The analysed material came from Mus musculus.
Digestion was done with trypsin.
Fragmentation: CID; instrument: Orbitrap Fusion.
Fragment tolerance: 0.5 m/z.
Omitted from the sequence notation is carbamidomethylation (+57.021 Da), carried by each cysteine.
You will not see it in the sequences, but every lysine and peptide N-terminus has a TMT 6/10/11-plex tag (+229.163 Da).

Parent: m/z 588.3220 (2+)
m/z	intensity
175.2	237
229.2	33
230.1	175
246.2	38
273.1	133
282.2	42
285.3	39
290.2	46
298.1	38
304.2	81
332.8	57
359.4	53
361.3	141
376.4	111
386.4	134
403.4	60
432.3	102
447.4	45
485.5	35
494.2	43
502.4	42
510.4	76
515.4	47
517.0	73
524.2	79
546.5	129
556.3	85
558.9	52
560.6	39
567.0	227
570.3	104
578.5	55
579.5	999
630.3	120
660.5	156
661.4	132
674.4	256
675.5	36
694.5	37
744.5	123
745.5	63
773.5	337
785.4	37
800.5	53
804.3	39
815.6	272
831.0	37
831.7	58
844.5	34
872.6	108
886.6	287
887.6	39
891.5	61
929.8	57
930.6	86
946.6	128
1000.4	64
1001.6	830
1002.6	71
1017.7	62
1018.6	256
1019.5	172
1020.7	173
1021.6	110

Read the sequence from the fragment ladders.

The precursor appears at m/z 588.3220 with charge 2+; its neutral mass is 1174.629 Da.

The y series goes from the C-terminus, and its starting value is water plus a proton (19.018):
y1 175.2: +156.2 = R
y2 290.2: +115.0 = D
y3 403.4: +113.2 = L/I
y4 502.4: +99.0 = V
y5 630.3: +127.9 = Q
y6 744.5: +114.2 = N
y7 815.6: +71.1 = A
Mass difference, last y ion to MH+: 360.0 = M with the terminal +229.16

b ladder, read from the N-terminal end, beginning with a proton (1.007):
b1 361.3: +360.3 = M with the terminal +229.16
b2 432.3: +71.0 = A
b3 546.5: +114.2 = N
b4 674.4: +127.9 = Q
b5 773.5: +99.1 = V
b6 886.6: +113.1 = L/I
b7 1001.6: +115.0 = D
From the end of the b ladder to the whole peptide (MH+, less water): 156.0 = R

MANQVIDR is the matched peptide, and its calculated mass is 1174.633 Da. The mass differences alone cannot distinguish L from I.

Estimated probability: 99%
Fragment matches: y1 = 175.2; y2 = 290.2; y3 = 403.4; y4 = 502.4; y5 = 630.3; y6 = 744.5; y7 = 815.6; b1 = 361.3; b2 = 432.3; b3 = 546.5; b4 = 674.4; b5 = 773.5; b6 = 886.6; b7 = 1001.6; y2-NH3 = 273.1; y3-NH3 = 386.4; y4-NH3 = 485.5; parent-H2O++ = 579.5; b4 iso1 = 675.5; b6 iso1 = 887.6; b7 iso1 = 1002.6